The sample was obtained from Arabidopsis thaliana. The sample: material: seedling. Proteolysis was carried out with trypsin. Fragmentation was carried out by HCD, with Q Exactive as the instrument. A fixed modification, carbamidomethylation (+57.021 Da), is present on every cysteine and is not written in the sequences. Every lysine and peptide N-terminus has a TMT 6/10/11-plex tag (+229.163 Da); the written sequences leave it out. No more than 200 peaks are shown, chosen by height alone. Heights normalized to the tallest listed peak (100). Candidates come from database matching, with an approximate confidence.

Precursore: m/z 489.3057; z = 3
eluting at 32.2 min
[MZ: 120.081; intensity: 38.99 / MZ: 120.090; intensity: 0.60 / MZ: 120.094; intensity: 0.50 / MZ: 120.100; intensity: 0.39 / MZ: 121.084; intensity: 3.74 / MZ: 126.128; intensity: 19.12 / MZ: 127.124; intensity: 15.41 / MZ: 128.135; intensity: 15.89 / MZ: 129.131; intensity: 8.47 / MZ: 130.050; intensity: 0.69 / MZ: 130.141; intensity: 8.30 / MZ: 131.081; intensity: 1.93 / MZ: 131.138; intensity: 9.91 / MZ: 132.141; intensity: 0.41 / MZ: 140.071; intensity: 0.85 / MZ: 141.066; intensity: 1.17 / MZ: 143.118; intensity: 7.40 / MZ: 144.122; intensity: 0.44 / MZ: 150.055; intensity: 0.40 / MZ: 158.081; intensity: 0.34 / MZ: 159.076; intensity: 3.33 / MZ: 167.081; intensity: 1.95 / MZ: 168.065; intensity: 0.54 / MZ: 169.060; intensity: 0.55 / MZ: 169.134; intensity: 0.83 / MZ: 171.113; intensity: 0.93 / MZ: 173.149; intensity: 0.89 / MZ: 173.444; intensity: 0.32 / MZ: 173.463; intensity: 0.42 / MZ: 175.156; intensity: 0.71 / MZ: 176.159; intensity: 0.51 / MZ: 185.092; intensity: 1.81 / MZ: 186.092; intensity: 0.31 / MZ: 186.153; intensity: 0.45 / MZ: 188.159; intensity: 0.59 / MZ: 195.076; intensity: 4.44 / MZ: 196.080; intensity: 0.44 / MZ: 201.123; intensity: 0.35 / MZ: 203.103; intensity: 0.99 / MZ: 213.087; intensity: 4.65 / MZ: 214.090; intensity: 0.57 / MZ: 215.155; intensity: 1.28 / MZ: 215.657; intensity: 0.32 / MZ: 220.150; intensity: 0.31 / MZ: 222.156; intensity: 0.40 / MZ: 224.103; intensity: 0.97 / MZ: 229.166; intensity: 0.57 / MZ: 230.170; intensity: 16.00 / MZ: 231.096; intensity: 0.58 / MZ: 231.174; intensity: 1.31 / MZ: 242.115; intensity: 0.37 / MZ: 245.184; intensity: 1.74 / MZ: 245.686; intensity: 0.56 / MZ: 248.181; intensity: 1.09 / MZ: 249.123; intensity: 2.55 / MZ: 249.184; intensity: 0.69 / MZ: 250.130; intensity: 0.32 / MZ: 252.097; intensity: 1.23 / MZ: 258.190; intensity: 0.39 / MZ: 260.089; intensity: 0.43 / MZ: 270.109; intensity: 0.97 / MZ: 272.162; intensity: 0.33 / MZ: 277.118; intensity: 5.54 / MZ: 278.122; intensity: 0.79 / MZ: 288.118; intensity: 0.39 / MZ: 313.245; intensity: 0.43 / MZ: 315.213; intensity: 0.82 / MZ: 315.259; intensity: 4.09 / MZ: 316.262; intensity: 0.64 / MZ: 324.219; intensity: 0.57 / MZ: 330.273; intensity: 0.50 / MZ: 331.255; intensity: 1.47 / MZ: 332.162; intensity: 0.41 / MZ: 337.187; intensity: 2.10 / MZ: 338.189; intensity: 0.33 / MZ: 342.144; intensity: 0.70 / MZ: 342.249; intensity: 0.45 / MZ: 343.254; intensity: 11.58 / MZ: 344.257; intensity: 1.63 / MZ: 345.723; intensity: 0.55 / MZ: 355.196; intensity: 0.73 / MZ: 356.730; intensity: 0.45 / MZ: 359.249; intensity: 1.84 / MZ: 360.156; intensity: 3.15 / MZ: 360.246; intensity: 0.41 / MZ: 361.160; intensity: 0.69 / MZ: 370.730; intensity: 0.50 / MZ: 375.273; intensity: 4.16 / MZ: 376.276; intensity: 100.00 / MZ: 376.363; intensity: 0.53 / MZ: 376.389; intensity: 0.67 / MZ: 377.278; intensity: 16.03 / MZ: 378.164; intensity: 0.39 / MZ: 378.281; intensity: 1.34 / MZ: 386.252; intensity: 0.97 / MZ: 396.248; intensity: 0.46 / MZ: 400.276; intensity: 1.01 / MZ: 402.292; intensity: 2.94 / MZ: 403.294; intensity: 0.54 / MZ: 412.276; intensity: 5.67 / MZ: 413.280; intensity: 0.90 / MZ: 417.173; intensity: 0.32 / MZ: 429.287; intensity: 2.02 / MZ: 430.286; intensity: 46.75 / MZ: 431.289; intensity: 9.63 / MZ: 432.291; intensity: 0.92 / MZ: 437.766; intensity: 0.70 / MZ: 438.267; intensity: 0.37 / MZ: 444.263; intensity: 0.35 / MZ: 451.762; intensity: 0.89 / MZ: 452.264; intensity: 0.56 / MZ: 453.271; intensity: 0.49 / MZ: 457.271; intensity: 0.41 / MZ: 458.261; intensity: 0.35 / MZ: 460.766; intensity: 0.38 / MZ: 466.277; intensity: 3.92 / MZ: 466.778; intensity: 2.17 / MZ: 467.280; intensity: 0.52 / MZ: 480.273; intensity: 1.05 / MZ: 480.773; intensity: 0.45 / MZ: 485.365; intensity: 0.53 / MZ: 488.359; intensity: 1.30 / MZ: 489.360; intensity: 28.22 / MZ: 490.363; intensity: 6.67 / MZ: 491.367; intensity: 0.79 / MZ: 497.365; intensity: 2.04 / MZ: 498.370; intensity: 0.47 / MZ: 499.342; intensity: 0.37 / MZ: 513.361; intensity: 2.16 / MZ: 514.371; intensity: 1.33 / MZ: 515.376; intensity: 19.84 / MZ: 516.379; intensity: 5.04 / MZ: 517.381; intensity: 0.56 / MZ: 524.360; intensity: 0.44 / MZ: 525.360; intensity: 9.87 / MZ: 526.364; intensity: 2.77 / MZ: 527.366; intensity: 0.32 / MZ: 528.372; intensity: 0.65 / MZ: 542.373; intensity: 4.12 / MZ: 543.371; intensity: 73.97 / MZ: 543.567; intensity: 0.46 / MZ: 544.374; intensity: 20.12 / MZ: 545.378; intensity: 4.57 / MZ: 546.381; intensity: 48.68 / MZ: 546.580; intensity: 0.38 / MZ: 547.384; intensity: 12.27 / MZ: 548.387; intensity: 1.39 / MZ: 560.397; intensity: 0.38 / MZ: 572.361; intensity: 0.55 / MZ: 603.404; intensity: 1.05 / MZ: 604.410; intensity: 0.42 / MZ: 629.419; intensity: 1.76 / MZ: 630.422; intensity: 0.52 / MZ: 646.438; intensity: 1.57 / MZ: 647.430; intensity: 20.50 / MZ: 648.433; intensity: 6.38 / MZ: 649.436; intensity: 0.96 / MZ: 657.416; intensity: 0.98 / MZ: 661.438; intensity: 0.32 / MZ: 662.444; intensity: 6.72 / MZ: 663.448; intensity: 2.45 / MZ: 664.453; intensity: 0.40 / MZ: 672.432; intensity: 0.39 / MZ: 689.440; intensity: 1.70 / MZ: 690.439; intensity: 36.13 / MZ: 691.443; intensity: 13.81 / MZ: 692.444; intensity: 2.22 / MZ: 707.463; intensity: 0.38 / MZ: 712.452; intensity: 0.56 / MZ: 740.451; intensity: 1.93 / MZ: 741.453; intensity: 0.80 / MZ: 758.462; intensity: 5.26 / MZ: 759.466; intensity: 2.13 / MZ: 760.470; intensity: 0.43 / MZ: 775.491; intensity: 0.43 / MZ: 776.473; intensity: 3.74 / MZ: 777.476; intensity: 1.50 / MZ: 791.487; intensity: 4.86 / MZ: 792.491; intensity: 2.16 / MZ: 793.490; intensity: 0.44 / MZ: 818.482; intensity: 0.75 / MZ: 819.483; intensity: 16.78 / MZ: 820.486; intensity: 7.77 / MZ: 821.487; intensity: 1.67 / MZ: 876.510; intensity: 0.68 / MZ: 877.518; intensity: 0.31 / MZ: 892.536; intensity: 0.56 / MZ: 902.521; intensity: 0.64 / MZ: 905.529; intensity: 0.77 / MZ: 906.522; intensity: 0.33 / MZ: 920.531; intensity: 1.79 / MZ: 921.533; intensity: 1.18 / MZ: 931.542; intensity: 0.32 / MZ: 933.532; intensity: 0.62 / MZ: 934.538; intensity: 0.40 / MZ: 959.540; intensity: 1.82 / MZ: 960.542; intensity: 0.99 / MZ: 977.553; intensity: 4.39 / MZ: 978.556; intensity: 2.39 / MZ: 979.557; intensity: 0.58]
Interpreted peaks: 376.276 is y1, 245.184 is y2²⁺, 546.381 is y3, 647.430 is y4, 324.219 is y4²⁺, 776.473 is y5, 343.254 is b1, 430.286 is b2, 543.371 is b3, 690.439 is b4, 819.483 is b5, 920.531 is b6, 977.553 is b7, 359.249 is y1-NH3, 528.372 is y3-H2O, 629.419 is y4-H2O, 315.213 is y4-H2O²⁺, 758.462 is y5-H2O, 905.529 is y6-H2O, 412.276 is b2-H2O, 525.360 is b3-H2O, 672.432 is b4-H2O, 902.521 is b6-H2O, 959.540 is b7-H2O, 315.259 is a1, 402.292 is a2, 515.376 is a3, 662.444 is a4, 791.487 is a5, 892.536 is a6, 131.081 is internal TG-CO, 141.066 is internal TG-H2O, 143.118 is internal GI-CO, 159.076 is internal TG, 171.113 is internal GI, 201.123 is internal SI, 203.103 is internal ET-CO, 213.087 is internal ET-H2O, 231.096 is internal ET, 249.123 is internal FE-CO, 270.109 is internal ETG-H2O, 272.162 is internal TGI, 277.118 is internal FE, 288.118 is internal ETG, 360.156 is internal FET-H2O, 378.164 is internal FET, 120.081 is immonium F, 230.170 is intact tag, 126.128 is reporter, 127.124 is reporter, 128.135 is reporter, 129.131 is reporter, 130.141 is reporter, 131.138 is reporter, 132.141 is reporter 13C, 144.122 is internal GI-CO 13C, 214.090 is internal ET-H2O 13C, 231.174 is intact tag 13C, 245.686 is y2²⁺ 13C, 278.122 is internal FE 13C, 316.262 is a1 13C, 344.257 is b1 13C, 361.160 is internal FET-H2O 13C, 377.278 is y1 13C, 378.281 is y1 13C2, 403.294 is a2 13C, 413.280 is b2-H2O 13C, 431.289 is b2 13C, 432.291 is b2 13C2, 516.379 is a3 13C, 517.381 is a3 13C2, 526.364 is b3-H2O 13C, 527.366 is b3-H2O 13C2, 544.374 is b3 13C, 545.378 is b3 13C2, 547.384 is y3 13C, 548.387 is y3 13C2, 630.422 is y4-H2O 13C, 648.433 is y4 13C, 649.436 is y4 13C2, 663.448 is a4 13C, 664.453 is a4 13C2, 691.443 is b4 13C, 692.444 is b4 13C2, 759.466 is y5-H2O 13C, 760.470 is y5-H2O 13C2, 777.476 is y5 13C, 792.491 is a5 13C, 793.490 is a5 13C2, 820.486 is b5 13C, 821.487 is b5 13C2, 921.533 is b6 13C, 960.542 is b7-H2O 13C, 978.556 is b7 13C, 979.557 is b7 13C2
Proposed sequence: LSIFETGIK 99%
Molecular formula: C63[13C]8H118N12[15N]2O18
Precursor mass error: -0.3 ppm
Bonds covered: 8 of 8
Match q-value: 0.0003
Protein match: ATP synthase subunit beta, chloroplastic (atpB, P19366)
Observed mass: 1464.895 Da
Residues whose order the peaks leave open: none